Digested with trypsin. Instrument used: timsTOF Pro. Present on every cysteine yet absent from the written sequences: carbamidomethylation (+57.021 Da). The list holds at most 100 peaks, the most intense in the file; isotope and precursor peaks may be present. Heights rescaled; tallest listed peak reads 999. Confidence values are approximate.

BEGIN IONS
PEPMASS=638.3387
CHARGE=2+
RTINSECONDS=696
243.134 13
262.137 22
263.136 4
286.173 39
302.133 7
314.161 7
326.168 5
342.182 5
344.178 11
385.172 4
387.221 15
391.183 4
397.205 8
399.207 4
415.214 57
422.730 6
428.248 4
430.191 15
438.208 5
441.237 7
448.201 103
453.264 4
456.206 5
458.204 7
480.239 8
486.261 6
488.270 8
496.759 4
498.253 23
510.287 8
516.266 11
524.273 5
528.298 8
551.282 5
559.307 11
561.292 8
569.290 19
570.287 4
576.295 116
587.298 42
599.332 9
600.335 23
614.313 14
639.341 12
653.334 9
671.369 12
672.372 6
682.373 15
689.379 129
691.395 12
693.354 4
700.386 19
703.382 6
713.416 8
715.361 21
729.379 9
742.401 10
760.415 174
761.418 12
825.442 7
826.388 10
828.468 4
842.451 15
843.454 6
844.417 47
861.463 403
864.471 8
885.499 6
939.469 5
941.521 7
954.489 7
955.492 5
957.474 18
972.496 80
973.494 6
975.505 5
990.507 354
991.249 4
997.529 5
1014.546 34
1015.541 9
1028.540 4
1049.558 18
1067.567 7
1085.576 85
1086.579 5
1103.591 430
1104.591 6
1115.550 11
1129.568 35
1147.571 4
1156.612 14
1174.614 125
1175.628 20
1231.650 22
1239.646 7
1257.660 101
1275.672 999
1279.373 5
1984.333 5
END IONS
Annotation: y2 (262.14), y3 (391.18), y4 (448.20), y5 (576.30), y6 (689.38), y7 (760.42), y8 (861.46), y9 (990.51), y10 (1103.59), y11 (1174.61), b3 (286.17), b4 (415.21), b5 (516.27), b6 (587.30), b7 (700.39), b8 (828.47), b9 (885.50), b10 (1014.55), b11 (1129.57), y4-H2O (430.19), y6-H2O (671.37), y7-H2O (742.40), y8-NH3++ (422.73), y9-H2O (972.50), y10-H2O (1085.58), y11-H2O (1156.61), b4-H2O (397.21), b5-H2O (498.25), b6-H2O (569.29), b7-H2O (682.37), b10-NH3 (997.53), a4 (387.22), a5 (488.27), a6 (559.31), p (1275.67), internal-LE (243.13), internal-ETA (302.13), internal-LET-H2O (326.17), internal-LET (344.18), internal-LKGE (428.25), y6-H2O isotope (672.37), y7 isotope (761.42), y9-H2O isotope (973.49), b10 isotope (1015.54), y10-H2O isotope (1086.58), y10 isotope (1104.59)
Peptide call: TALETALKGEDK (near certain, 99%)
Modified residues: none | Molecular formula: C54H94N14O21 | Share of listed intensity explained: 86% | Order taken from the database: none